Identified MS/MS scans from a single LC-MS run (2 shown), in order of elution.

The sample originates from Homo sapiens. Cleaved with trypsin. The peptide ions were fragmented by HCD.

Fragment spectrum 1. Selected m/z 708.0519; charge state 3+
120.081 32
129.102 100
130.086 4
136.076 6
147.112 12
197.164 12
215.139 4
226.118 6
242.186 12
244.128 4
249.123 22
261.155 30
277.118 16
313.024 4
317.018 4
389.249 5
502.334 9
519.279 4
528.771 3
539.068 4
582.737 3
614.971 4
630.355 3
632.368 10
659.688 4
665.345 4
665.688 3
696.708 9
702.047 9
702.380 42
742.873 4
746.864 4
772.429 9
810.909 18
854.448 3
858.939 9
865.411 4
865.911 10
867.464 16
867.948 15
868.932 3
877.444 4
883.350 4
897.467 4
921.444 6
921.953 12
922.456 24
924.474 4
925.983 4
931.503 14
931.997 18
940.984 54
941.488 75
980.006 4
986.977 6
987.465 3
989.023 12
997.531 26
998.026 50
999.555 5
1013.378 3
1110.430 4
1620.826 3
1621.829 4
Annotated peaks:
mz,ion
147.112,y1+
261.155,y2+
389.249,y3+
502.334,y4+
630.355,y10++
772.429,y12++
897.467,y14++
940.984,y15++
997.531,y16++
242.186,b2+
1620.826,b13+
810.909,b13++
931.503,b15++
129.102,y1-H2O+
130.086,y1-NH3+
244.128,y2-NH3+
989.023,y16-NH3++
858.939,b14-NH3++
980.006,b16-NH3++
702.047,parent-H2O+++
702.380,parent-NH3+++
120.081,imm(F)
136.076,imm(Y)
931.997,b15++ isotope
941.488,y15++ isotope
998.026,y16++ isotope
1621.829,b13+ isotope
Suggested sequence: KLSSYFHFREPVELKNK, 0.99
Mass error: -1.5 ppm

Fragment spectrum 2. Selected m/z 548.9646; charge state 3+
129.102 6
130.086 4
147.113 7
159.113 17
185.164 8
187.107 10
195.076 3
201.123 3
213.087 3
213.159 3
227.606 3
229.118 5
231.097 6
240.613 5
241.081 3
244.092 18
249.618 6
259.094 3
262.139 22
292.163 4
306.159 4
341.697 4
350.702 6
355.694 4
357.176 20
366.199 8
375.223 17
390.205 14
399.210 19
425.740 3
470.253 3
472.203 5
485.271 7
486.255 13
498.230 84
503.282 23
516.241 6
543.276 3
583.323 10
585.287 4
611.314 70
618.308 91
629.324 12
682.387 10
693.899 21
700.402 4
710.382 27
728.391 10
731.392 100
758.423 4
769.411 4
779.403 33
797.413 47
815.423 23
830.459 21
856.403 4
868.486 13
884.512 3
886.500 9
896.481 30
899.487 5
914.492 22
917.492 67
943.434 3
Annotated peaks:
mz,ion
147.113,y1+
262.139,y2+
375.223,y3+
503.282,y4+
618.308,y5+
731.392,y6+
366.199,y6++
830.459,y7+
917.492,y8+
693.899,y12++
758.423,y13++
259.094,b2+
516.241,b4+
629.324,b5+
728.391,b6+
815.423,b7+
914.492,b8+
129.102,y1-H2O+
130.086,y1-NH3+
485.271,y4-H2O+
486.255,y4-NH3+
899.487,y8-H2O+
241.081,b2-H2O+
498.230,b4-H2O+
249.618,b4-H2O++
611.314,b5-H2O+
306.159,b5-H2O++
710.382,b6-H2O+
355.694,b6-H2O++
797.413,b7-H2O+
399.210,b7-H2O++
896.481,b8-H2O+
231.097,a2+
700.402,a6+
886.500,a8+
159.113,int(VS-CO)
185.164,int(LV-CO)
187.107,int(VS)
201.123,int(ID-CO)
213.159,int(LV)
229.118,int(ID)
244.092,int(DQ)
357.176,int(IDQ)
472.203,int(DQID)
Suggested sequence: EETRLVSVIDQIDK, 0.99
Mass error: -0.6 ppm